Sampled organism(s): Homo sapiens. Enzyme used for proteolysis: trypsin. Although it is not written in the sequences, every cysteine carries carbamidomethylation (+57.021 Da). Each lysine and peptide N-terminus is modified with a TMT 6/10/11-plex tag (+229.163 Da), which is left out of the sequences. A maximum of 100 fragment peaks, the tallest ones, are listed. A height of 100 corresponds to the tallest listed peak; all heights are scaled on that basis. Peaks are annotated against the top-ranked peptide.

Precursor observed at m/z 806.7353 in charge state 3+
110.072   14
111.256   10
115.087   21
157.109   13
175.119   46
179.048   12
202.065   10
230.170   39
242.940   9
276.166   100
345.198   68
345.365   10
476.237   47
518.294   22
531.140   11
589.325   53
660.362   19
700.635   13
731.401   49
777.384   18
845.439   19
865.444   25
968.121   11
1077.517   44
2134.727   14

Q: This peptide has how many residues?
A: Peptide length = 19 residues.

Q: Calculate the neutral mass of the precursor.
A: 2417.184 Da, from (m/z − 1.00728) × 3.

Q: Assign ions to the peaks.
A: y1 (175.12) | y2 (276.17) | y4 (518.29) | y7 (865.44) | y9 (1077.52) | b1 (345.20) | b2 (476.24) | b3 (589.33) | b4 (660.36) | b5 (731.40) | b6 (845.44) | b12(2+) (777.38) | y1-H2O (157.11) | whole tag (230.17)

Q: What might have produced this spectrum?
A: DMLAANPQDRPDAFELETR 99%

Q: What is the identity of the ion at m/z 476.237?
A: Ion: b2. m/z: 476.237. Corresponds to the first 2 residues (DM), charge 1+.

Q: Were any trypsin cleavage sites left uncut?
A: No missed sites.

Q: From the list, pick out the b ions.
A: b1, b2, b3, b4, b5, b6 and b12.

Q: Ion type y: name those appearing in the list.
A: y1, y2, y4, y7 and y9.